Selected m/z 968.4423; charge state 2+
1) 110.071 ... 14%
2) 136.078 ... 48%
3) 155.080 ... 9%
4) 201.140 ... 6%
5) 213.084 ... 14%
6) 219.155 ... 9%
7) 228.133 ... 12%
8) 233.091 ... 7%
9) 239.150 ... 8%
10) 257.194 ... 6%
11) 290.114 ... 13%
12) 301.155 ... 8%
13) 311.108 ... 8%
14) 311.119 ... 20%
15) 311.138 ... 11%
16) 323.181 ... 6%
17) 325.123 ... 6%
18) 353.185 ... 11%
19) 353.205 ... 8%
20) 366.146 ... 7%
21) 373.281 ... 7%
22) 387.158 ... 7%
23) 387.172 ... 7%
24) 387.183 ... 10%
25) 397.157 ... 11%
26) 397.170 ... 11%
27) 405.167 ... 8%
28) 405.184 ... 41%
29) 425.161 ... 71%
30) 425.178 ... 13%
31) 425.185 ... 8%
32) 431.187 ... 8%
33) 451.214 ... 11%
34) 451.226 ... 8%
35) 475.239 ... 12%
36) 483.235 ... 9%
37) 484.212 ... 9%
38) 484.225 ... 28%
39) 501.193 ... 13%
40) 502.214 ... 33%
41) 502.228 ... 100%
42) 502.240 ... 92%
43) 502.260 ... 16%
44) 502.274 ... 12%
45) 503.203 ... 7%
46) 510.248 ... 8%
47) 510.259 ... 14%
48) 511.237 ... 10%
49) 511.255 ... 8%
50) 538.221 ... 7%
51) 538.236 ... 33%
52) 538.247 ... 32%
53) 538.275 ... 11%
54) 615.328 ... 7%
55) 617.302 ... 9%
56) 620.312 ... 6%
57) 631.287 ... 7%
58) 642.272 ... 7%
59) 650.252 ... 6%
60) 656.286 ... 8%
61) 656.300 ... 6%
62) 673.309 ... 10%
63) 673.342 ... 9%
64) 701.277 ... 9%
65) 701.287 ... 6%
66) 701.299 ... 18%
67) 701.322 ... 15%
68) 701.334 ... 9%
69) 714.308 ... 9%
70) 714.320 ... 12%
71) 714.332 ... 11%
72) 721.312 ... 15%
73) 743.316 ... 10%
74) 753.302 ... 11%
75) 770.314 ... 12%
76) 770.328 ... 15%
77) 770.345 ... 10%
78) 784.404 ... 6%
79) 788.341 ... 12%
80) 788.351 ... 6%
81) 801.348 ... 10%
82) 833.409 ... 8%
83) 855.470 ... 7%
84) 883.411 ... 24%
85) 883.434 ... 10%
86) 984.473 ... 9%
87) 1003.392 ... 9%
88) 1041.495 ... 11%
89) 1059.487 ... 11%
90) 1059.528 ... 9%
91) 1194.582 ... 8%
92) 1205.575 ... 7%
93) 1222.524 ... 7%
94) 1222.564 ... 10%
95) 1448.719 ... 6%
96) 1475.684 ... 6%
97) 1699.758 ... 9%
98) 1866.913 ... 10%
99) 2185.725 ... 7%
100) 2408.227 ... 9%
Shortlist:
#1 (+42.01)-MHNLYSITGYPDPPGTM 0.99
Share of listed intensity explained: 40%; Protein: C-type lectin domain family 17, member A (CLEC17A, Q6ZS10); Location: 1-17; Observed mass: 1934.870 Da; Order not fixed by the main ion series: M1-H2, I7-G9, P11-D12, P14-M17
Fragment matches: 110.071 = immonium H, 136.078 = immonium Y, 233.091 = y2-H2O, 290.114 = y3-H2O, 311.119 = b2, 353.185 = int PPGT, 387.172 = y4-H2O, 397.170 = a3, 405.184 = y4, 425.161 = b3, 484.225 = y5-H2O, 502.228 = y5, 510.248 = a4, 538.247 = b4, 673.309 = a5, 701.299 = b5, 714.308 = y7, 770.328 = b6-H2O, 788.341 = b6, 883.411 = b7-H2O, 984.473 = b8-H2O, 1041.495 = b9-H2O, 1059.487 = b9, 1205.575 = b10-NH3, 1222.564 = b10

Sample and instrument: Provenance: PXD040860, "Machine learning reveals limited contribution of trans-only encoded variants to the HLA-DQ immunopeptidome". This one is from Homo sapiens. Sample conditions: run type: fraction series; strain: IHW09004; material: HLA-homozygous B lymphoblastoid cells; medium: RPMI with 15% fetal bovine serum and sodium pyruvate; extract: HLA-DQ-bound peptides (SPVL3 antibody affinity eluate); fraction: RP-HPLC fraction 25. Digestion protocol: none (no protease). Measurements were performed with TripleTOF 5600 as the instrument.